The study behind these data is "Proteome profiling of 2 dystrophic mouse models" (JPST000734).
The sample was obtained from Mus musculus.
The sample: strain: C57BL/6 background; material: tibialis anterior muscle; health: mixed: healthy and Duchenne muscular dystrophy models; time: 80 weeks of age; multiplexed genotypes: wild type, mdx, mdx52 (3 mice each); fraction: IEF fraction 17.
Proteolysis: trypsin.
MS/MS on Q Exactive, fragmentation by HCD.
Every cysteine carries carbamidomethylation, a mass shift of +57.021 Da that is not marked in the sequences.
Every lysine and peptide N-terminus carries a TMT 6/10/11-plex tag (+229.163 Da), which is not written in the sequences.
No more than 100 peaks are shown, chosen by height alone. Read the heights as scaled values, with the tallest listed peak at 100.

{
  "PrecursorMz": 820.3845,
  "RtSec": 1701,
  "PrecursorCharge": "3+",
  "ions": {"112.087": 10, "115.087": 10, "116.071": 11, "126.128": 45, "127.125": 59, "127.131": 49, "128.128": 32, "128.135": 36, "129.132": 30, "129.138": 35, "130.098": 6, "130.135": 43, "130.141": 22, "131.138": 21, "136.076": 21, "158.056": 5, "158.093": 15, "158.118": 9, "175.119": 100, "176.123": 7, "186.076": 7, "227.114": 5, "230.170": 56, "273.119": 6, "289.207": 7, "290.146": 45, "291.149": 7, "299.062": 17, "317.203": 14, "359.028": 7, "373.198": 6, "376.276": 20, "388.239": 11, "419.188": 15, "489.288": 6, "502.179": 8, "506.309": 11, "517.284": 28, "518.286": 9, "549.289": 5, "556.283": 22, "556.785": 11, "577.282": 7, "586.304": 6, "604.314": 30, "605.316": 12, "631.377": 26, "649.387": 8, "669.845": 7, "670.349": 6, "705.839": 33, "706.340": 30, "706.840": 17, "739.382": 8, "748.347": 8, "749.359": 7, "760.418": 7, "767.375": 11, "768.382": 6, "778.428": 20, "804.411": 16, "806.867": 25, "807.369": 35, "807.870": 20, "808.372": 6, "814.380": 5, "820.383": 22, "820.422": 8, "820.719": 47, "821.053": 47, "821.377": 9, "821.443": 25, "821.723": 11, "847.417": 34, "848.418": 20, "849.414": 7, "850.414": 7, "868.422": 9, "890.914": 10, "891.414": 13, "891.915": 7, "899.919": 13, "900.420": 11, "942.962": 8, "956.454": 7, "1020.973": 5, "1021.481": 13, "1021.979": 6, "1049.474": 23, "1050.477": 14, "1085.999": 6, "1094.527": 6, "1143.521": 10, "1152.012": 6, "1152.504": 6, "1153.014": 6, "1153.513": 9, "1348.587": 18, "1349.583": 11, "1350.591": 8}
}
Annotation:
  112.087 Imm-R-NH3
  126.128 reporter ion
  127.125 reporter ion
  127.131 reporter ion
  128.128 reporter ion
  128.135 reporter ion
  129.132 reporter ion
  129.138 reporter ion
  130.135 reporter ion
  130.141 reporter ion
  131.138 reporter ion
  136.076 Imm-Y
  158.093 y1-NH3
  175.119 y1
  176.123 y1+i
  230.170 cleaved tag
  273.119 y2-NH3
  289.207 a1
  290.146 y2
  291.149 y2+i
  317.203 b1
  388.239 b2
  419.188 y3
  489.288 a3
  502.179 PSDSD internal
  517.284 b3
  518.286 b3+i
  556.283 b8(2+)
  556.785 b8(2+)+i
  586.304 b4-H2O
  604.314 b4
  605.316 b4+i
  705.839 b11(2+)
  706.340 b11(2+)+i
  706.840 b11(2+)+2i
  739.382 a5
  748.347 y6
  767.375 b5
  768.382 b5+i
  806.867 b13(2+)
  807.369 b13(2+)+i
  807.870 b13(2+)+2i
  808.372 b13(2+)+3i
  814.380 precursor-H2O(3+)
  820.383 precursor(3+)
  820.719 precursor(3+)+i
  821.053 precursor(3+)+2i
  847.417 y7
  848.418 y7+i
  849.414 y7+2i
  850.414 b6-H2O
  868.422 b6
  890.914 b15-H2O(2+)
  891.414 b15-H2O(2+)+i
  891.915 b15-H2O(2+)+2i
  899.919 b15(2+)
  900.420 b15(2+)+i
  956.454 b16(2+)
  1020.973 b17(2+)
  1049.474 y9
  1050.477 y9+i
  1094.527 b8-NH3
  1348.587 y12
  1349.583 y12+i
  1350.591 y12+2i
Best candidate: SAESYTSRPSDSDVSLEEDR, 99%
Modifications: only the fixed ones; Share of listed intensity explained: 80%; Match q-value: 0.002; Precursor neutral mass: 2458.132 Da; Cleavage: one end was not made by the enzyme